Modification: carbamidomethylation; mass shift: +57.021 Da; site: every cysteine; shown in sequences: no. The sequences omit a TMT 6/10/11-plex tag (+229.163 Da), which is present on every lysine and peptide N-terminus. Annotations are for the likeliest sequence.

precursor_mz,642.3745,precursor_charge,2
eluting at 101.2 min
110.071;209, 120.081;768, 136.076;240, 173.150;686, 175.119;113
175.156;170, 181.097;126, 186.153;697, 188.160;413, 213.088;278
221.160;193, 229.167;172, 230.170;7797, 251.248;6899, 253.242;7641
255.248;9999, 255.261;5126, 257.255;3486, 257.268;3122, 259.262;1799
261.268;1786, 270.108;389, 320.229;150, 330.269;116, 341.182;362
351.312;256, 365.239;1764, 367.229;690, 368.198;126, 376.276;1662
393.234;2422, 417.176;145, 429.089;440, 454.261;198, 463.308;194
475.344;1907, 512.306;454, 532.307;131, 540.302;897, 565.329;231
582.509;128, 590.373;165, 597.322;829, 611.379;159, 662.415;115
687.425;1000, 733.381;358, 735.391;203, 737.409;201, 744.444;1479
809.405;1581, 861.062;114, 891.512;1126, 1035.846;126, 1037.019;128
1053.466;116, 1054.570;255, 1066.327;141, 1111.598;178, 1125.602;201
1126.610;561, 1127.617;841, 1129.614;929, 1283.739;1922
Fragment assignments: {"376.276": "y1 +K", "475.344": "y2 +V", "590.373": "y3 +D", "687.425": "y4 +P", "744.444": "y5 +G", "891.512": "y6 +F", "393.234": "b1 +Y", "540.302": "b2 +F", "597.322": "b3 +G", "809.405": "b5 +PD", "365.239": "a1", "512.306": "a2", "1283.739": "prec", "270.108": "internal GPD", "417.176": "internal FGPD", "120.081": "F immonium", "136.076": "Y immonium", "230.170": "whole tag"}
Match: YFGPDVK
Estimated confidence: 99%
Modifications: only the fixed ones
Chemical formula: C56[13C]8H96N10[15N]2O15
Theoretical neutral mass: 1282.7327 Da
Intensity explained: 34%
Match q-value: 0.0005
Source protein: UDP-glucuronosyltransferase 2C1-like (A0A3Q2CVJ1)
Location: 257-263
Neutral mass: 1282.734 Da
Order not shown by the fragments: none

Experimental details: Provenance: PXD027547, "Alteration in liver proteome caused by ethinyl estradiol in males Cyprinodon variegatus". The specimen is from Cyprinodon variegatus. The sample: run type: fraction series; material: liver; sex: male; TMT mix: 5 ethinyl estradiol 100 ng/L pools and 5 solvent control (DMSO) pools; time: 7 days exposure. Digestion was done with trypsin. Acquired on LTQ Orbitrap Elite.